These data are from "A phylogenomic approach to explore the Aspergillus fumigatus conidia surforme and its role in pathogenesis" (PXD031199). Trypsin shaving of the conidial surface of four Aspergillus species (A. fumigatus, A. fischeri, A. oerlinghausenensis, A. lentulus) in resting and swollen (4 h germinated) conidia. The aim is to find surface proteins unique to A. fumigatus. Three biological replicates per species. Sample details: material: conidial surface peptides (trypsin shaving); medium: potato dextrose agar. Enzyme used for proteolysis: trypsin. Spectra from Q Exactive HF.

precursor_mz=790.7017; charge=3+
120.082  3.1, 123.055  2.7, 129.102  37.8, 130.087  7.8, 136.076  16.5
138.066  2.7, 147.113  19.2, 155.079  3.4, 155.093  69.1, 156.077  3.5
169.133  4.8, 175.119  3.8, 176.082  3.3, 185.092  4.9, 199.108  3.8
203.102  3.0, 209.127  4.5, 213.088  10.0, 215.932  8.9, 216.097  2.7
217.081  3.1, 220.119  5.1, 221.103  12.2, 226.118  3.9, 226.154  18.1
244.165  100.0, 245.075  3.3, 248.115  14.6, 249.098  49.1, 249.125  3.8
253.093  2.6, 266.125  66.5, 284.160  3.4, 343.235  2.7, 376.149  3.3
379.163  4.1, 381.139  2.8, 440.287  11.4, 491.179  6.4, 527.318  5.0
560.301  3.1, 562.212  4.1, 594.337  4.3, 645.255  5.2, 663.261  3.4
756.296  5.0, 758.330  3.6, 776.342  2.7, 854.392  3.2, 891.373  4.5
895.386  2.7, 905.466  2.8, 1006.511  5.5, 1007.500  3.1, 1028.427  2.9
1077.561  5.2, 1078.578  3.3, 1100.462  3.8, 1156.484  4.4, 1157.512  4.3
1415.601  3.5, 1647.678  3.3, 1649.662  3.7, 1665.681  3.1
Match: HQPDYDATIDHATSQYSPVPK
Chance of being right: 99%
Mods: none
Formula: C104H152N28O36
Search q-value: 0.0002
Residues whose order the peaks leave open: H1-Q2, P3-D6, A7-D10, S14-Y16
Assigned peaks: 244.165 = y2, 266.125 = b2, 249.098 = b2-17, 129.102 = y1-18, 147.113 = y1, 226.154 = y2-18, 136.076 = imm Y, 248.115 = b2-18, 440.287 = y4, 213.088 = int(PD), 130.087 = y1-17, 491.179 = int(PDYD), 1006.511 = y9, 1077.561 = y10, 756.296 = b6, 527.318 = y5, 185.092 = int(SP), 1156.484 = b10, 562.212 = int(PDYDA), 379.163 = int(SQY), 226.118 = int(QP), 663.261 = int(PDYDAT), 284.160 = int(SPV), 376.149 = int(PDY), 905.466 = y8, 216.097 = int(SQ), 343.235 = y3, 253.093 = int(DH)